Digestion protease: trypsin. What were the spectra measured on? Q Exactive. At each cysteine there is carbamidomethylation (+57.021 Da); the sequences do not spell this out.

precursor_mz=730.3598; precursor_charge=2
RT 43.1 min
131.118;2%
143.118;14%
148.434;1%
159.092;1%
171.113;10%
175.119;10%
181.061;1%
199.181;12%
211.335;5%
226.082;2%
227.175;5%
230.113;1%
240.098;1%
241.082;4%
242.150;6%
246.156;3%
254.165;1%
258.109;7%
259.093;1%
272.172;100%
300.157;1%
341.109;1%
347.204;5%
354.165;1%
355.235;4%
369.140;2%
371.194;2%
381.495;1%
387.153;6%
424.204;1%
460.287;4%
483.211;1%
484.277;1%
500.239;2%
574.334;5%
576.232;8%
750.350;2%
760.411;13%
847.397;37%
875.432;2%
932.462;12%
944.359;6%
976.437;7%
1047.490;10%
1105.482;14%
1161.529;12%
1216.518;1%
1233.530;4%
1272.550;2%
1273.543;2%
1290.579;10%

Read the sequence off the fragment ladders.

Taking the precursor at m/z 730.3598 with its charge of 2+, we get a neutral mass of 1458.705 Da.

Here is the y series, read from the C-terminus and starting from water plus a proton (19.018):
y1 175.119: +156.101 = R
y2 272.172: +97.053 = P
y 750.350: +478.178 = an open gap
y 847.397: +97.047 = P
y 976.437: +129.040 = E
y 1105.482: +129.045 = E
y 1233.530: +128.048 = Q
Remainder from the last y ion to MH+: 226.18 = tentatively L/I + L/I

b ladder from the N-terminus, baseline proton = 1.007:
b2 227.175: +226.168 = tentatively L/I + L/I
b3 355.235: +128.060 = Q
b4 484.277: +129.042 = E

Reading, N- to C-terminus: {226.168}QEEP{478.178}PR (unresolved stretches are given as masses).

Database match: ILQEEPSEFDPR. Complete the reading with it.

IL accounts for the 226.168 gap (calc. 226.168).
SEFD accounts for the 478.178 gap (calc. 478.170).
The whole peptide comes to 1458.699 Da, against 1458.705 measured.

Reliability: 0.99
Peak labels: [(175.119, "y1"), (272.172, "y2"), (750.350, "y6"), (847.397, "y7"), (424.204, "y7++"), (976.437, "y8"), (1105.482, "y9"), (1233.530, "y10"), (227.175, "b2"), (355.235, "b3"), (484.277, "b4"), (1216.518, "y10-NH3"), (199.181, "a2"), (230.113, "int. QE-CO"), (240.098, "int. QE-H2O"), (241.082, "int. EE-H2O"), (242.150, "int. LQ"), (258.109, "int. QE"), (259.093, "int. EE"), (369.140, "int. QEE-H2O"), (371.194, "int. LQE"), (387.153, "int. QEE"), (500.239, "int. LQEE"), (576.232, "int. PSEFD")]
Probably co-isolated: AVENDGDWNLTAR/2 at m/z 730.84, with b2 171.113, y2 246.156, b3 300.157, y3 347.204, y4 460.287, y5 574.334, y6 760.411, y8 932.462, y9 1047.490, y10 1161.529, y11 1290.579